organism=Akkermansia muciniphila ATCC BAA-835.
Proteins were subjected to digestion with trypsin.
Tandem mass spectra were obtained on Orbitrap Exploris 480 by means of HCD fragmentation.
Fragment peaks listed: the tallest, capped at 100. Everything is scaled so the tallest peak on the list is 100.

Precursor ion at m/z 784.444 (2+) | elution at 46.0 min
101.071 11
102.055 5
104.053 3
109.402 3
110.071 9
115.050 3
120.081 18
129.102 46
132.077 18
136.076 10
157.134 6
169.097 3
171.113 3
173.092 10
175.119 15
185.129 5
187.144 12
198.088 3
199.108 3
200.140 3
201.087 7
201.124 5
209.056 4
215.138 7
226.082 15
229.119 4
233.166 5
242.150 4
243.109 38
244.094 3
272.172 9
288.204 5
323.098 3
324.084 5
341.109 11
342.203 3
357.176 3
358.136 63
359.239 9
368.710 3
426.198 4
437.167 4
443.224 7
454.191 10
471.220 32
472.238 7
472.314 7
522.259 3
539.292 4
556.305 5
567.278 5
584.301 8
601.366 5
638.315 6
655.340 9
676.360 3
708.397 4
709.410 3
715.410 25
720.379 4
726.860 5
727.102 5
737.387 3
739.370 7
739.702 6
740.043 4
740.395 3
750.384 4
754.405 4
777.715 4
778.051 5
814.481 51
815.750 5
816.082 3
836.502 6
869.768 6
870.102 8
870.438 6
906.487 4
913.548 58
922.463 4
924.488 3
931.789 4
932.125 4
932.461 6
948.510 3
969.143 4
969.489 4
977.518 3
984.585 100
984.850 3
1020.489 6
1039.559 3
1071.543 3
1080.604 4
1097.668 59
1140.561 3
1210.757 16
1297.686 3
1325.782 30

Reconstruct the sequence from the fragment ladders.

The precursor m/z of 784.444 at charge 2+ translates to a neutral mass of 1566.873 Da.

Reading the y ions from the C-terminus, with water plus a proton (19.018) as the start:
y1 175.119: +156.101 = R
y2 288.204: +113.085 = L/I
y3 359.239: +71.035 = A
y5 601.366: +242.127 = a gap that could be E + L/I, or K + N
y6 715.410: +114.044 = N
y7 814.481: +99.071 = V
y8 913.548: +99.067 = V
y9 984.585: +71.037 = A
y10 1097.668: +113.083 = L/I
y11 1210.757: +113.089 = L/I
y12 1325.782: +115.025 = D
End of the y ladder to MH+: 242.10 = a gap that could be N + Q

Starting from a proton (1.007), the b series reads from the N-terminus:
b2 243.109: +242.102 = a gap that could be N + Q
b3 358.136: +115.027 = D
b4 471.220: +113.084 = L/I
b5 584.301: +113.081 = L/I
b6 655.340: +71.039 = A
b7 754.405: +99.065 = V

Result: [242.102]DLLAVVN[242.127]ALR, incomplete where a mass is shown. L is written for L/I.

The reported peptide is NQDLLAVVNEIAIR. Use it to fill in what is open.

The gap of 242.102 is NQ, calculated 242.102.
The gap of 242.127 is EI, calculated 242.127.
The whole peptide comes to 1566.873 Da, against 1566.873 measured.

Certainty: 0.99
Explained peaks:
m/z 101.07: immonium Q
m/z 102.06: immonium E
m/z 157.13: internal LA-CO
m/z 171.11: internal AV
m/z 175.12: y(1)
m/z 185.13: internal LA
m/z 201.12: internal DL-CO
m/z 226.08: b(2)-NH3
m/z 229.12: internal DL
m/z 243.11: b(2)
m/z 244.09: internal QD
m/z 288.20: y(2)
m/z 341.11: b(3)-NH3
m/z 342.20: internal DLL
m/z 357.18: internal QDL
m/z 358.14: b(3)
m/z 359.24: y(3)
m/z 443.22: a(4)
m/z 454.19: b(4)-NH3
m/z 471.22: b(4)
m/z 556.31: a(5)
m/z 567.28: b(5)-NH3
m/z 584.30: b(5)
m/z 601.37: y(5)
m/z 638.32: b(6)-NH3
m/z 655.34: b(6)
m/z 715.41: y(6)
m/z 737.39: b(7)-NH3
m/z 754.41: b(7)
m/z 814.48: y(7)
m/z 913.55: y(8)
m/z 984.59: y(9)
m/z 1097.67: y(10)
m/z 1210.76: y(11)
m/z 1325.78: y(12)